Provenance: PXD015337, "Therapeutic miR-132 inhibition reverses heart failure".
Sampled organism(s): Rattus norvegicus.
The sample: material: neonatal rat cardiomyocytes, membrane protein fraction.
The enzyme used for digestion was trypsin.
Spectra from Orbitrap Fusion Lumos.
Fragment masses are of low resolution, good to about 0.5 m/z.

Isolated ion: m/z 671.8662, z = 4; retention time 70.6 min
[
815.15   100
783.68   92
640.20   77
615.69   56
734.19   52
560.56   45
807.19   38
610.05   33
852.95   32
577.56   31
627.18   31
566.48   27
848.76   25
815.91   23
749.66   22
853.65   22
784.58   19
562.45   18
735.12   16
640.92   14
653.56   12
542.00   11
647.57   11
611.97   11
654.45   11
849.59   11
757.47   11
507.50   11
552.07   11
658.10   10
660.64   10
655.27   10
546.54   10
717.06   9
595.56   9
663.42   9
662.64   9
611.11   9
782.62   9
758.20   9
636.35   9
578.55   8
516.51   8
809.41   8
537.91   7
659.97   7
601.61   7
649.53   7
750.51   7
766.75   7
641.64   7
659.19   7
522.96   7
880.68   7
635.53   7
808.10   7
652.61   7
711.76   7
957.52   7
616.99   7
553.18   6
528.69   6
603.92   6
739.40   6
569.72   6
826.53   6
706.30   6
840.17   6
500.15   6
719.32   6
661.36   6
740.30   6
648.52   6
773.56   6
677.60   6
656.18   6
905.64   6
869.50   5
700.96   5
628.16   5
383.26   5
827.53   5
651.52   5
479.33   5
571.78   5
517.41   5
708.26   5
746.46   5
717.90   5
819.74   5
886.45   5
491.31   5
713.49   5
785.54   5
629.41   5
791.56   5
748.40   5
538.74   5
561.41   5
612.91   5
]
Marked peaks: y9(2+) 542.00, y10(2+) 577.56, y13(2+) 734.19, y14(2+) 783.68, y17(3+) 640.92, y20(3+) 749.66, y22(3+) 815.15, b12(2+) 610.05, b14(2+) 717.06, b15-H2O(2+) 757.47, b11(2+) or y15(3+) 560.56, b17(2+) or y23(3+) 852.95
Peptide call: GANPVNPDKLLVITVATAETEGYRR - 0.99
Modified residues: none
Elemental formula: C117H194N34O38
Error: +2.4 ppm
Backbone bonds with an ion: 8 of 24
Source protein: Multifunctional procollagen lysine hydroxylase and glycosyltransferase LH3 (Plod3, Q5U367)
Observed mass: 2683.436 Da